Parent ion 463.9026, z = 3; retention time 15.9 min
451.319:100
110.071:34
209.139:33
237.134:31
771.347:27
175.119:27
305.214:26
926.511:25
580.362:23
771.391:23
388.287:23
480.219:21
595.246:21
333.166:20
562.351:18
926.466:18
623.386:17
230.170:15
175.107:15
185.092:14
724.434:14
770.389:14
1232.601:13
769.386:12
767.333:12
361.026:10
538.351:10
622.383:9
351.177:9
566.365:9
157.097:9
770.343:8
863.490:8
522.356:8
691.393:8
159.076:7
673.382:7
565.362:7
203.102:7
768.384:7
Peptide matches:
  HVNEDSQEK(+304.21) (0.99)
Modified residues: a TMTpro tag on K9; Elemental formula: C51[13C]7H93N15[15N]2O22; Precursor mass error: +0.2 ppm; Share of listed intensity explained: 48%; Cleavages seen: 6 of 8; Organism: Mus musculus; Measured neutral mass: 1388.686 Da; Stretches of unproven order: H1-V2, S6-Q7
Annotated peaks:
451.319:100 y1
110.071:34 imm(H)
209.139:33 a2
237.134:31 b2
771.347:27 n/a
175.119:27 n/a
305.214:26 tag ion
926.511:25 n/a
580.362:23 y2
771.391:23 n/a
388.287:23 n/a
480.219:21 b4
595.246:21 b5
333.166:20 b3-H2O
562.351:18 y2-H2O
926.466:18 n/a
623.386:17 n/a
230.170:15 n/a
175.107:15 n/a
185.092:14 n/a
724.434:14 n/a
770.389:14 n/a
1232.601:13 n/a
769.386:12 n/a
767.333:12 n/a
361.026:10 n/a
538.351:10 n/a
622.383:9 n/a
351.177:9 b3
566.365:9 n/a
157.097:9 n/a
770.343:8 n/a
863.490:8 n/a
522.356:8 n/a
691.393:8 y3-NH3
159.076:7 n/a
673.382:7 n/a
565.362:7 n/a
203.102:7 n/a
768.384:7 n/a

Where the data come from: The sample was obtained from Mus musculus. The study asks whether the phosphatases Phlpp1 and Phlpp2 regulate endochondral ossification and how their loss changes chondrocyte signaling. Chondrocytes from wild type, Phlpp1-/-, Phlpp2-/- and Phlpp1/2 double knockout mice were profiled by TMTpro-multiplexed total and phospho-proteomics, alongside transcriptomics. The sample: material: chondrocytes; extract: total protein (unenriched); fraction: 02. Digestion: trypsin. Mass spectrometer used: Orbitrap Fusion Lumos.